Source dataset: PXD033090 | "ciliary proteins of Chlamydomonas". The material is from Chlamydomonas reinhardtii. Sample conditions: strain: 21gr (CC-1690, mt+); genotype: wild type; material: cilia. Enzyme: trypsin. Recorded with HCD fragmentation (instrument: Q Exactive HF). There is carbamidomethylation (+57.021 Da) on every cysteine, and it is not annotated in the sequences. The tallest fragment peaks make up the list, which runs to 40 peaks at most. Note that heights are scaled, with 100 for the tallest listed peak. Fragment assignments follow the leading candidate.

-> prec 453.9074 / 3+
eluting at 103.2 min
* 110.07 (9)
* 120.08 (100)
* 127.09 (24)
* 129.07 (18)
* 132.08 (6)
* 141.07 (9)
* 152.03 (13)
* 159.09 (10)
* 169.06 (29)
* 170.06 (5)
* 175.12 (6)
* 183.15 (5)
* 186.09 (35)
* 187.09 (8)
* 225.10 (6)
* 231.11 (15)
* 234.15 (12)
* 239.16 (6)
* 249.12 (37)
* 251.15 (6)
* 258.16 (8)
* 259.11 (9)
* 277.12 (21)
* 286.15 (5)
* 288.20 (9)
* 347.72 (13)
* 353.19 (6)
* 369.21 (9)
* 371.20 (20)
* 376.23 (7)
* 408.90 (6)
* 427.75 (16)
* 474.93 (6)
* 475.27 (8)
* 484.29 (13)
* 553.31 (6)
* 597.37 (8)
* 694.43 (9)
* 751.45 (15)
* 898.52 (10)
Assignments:
234.15 y_2 +SK
371.20 y_3 +H
484.29 y_4 +L
597.37 y_5 +L
694.43 y_6 +P
347.72 y_6(2+)
751.45 y_7 +G
376.23 y_7(2+)
898.52 y_8 +F
186.09 b_2 +GQ
353.19 y_3-H2O
169.06 b_2-NH3
225.10 internal-HS
249.12 internal-FE-CO
251.15 internal-LH
259.11 internal-FE-H2O
277.12 internal-FE
110.07 imm(H)
120.08 imm(F)
Shortlist:
#1 GQFEFGPLLHSK, probability 0.99
Modifications: none; Mass error: +1.5 ppm; Bonds covered: 8 of 11; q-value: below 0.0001; Protein match: Uncharacterized protein (CHLRE_01g025400v5, A0A2K3E6E5); Observed mass: 1358.700 Da; Stretches of unproven order: G1-Q2, F3-E4, S11-K12